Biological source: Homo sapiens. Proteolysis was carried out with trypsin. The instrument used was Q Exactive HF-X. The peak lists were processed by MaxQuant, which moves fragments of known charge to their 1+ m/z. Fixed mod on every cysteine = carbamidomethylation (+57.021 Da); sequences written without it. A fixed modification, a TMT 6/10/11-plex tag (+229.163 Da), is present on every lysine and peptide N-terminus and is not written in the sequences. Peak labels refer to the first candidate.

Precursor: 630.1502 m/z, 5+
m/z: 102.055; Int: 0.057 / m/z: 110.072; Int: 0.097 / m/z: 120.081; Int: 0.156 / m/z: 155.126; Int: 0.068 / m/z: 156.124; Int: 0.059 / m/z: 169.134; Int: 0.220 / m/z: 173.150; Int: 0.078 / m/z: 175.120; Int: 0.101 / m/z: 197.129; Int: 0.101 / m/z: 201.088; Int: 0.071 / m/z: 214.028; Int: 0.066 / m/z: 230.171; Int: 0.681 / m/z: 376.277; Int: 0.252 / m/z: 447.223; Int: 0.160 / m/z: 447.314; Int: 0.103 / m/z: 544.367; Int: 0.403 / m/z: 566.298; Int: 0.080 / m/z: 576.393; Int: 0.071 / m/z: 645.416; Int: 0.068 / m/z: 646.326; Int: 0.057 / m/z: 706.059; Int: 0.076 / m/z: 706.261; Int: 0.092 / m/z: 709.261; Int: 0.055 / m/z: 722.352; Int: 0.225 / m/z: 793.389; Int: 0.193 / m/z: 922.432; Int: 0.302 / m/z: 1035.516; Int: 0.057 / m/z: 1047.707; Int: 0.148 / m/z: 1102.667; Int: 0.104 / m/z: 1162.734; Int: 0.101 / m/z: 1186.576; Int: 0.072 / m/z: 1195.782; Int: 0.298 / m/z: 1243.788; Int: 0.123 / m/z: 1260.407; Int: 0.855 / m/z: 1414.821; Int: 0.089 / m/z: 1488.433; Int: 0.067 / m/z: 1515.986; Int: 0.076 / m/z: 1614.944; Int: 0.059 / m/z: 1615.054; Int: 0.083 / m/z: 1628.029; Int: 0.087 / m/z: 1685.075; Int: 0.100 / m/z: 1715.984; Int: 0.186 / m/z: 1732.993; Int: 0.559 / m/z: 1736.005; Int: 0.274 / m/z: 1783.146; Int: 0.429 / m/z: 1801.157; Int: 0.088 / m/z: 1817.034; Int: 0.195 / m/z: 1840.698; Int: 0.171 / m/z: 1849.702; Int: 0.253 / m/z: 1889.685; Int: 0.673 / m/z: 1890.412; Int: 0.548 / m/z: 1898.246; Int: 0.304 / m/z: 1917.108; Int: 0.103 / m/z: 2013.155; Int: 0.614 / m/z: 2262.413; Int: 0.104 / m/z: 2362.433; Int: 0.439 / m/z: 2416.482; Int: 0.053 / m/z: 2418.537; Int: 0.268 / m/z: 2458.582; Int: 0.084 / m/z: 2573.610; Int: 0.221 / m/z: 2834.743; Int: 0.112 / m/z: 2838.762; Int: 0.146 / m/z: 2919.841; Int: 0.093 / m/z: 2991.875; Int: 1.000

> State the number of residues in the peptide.
Length: 22 residues.

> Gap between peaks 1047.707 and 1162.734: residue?
The gap amounts to 115.027; the matching residue is aspartate (D) at residue mass 115.027.

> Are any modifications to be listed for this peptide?
None.

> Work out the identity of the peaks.
E immonium 102.055; H immonium 110.072; F immonium 120.081; y(1) 175.120; intact tag 230.171; b(2) 447.223; a(3) 566.298; b(4) 722.352; b(5) 793.389; b(6) 922.432; b(7) 1035.516; y(5) 1047.707; y(6) 1162.734; y(8) 1414.821; y(10) 1614.944; y(11) 1715.984; y(12) 1817.034; y(14) 2013.155

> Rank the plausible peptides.
GCFQAEIVPVTTTVHDDKGTKR, probability 99%

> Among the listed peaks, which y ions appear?
y1, y5, y6, y8, y10, y11, y12 and y14.

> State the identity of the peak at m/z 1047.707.
m/z 1047.707 is identified as y(5), representing the last 5 residues (KGTKR), charge 1+.

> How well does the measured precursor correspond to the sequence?
Calculated m/z 630.1505 implies an error of -0.5 ppm.